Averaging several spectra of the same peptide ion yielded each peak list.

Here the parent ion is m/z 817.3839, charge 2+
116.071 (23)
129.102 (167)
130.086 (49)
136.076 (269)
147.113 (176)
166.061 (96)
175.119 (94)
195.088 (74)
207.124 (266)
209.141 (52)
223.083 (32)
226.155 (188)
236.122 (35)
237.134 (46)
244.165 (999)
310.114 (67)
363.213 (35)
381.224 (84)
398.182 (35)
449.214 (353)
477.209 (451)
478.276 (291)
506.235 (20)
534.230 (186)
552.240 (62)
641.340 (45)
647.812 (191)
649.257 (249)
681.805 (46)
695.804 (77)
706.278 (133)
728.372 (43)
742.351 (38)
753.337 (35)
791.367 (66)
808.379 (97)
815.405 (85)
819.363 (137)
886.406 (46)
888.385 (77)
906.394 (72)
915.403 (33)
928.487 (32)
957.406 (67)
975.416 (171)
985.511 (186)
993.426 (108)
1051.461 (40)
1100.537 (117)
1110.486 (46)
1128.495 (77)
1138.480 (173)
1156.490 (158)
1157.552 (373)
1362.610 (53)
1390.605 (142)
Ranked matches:
- Q(-17.03)EVHGN(+0.98)GLSSYPHPK (very strong, 99%)
Formula: C72H104N20O24 | Theoretical neutral mass: 1632.7532 Da | Explained intensity: 87% | Backbone bonds with an ion: 12 of 14 | Organism: Escherichia coli
Fragment matches: y1 +K (147.11); y2 +P (244.17); y3 +H (381.22); y4 +P (478.28); y5 +Y (641.34); y6 +S (728.37); y7 +S (815.41); y8 +L (928.49); y9 +G (985.51); y10 +N(+0.98) (1100.54); y11 +G (1157.55); y12^2+ +H (647.81); b4 (477.21); b5 +G (534.23); b6 +N(+0.98) (649.26); b7 +G (706.28); b8 +L (819.36); b9 +S (906.39); b10 +S (993.43); b11 +Y (1156.49); b13 +PH (1390.61); b13^2+ (695.80); y1-H2O (129.10); y1-NH3 (130.09); y2-H2O (226.16); y3-H2O (363.21); b9-H2O (888.39); b10-H2O (975.42); b11-H2O (1138.48); a4 (449.21); a5 (506.24); a8 (791.37); a11 (1128.50); a13 (1362.61); p-H2O^2+ (808.38); internal-HG (195.09); internal-VH-CO (209.14); internal-VH (237.13); internal-HGN(+0.98) (310.11); internal-YPH (398.18); immonium Y (136.08)

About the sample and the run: Species: Escherichia coli. Fragment ions were generated by HCD.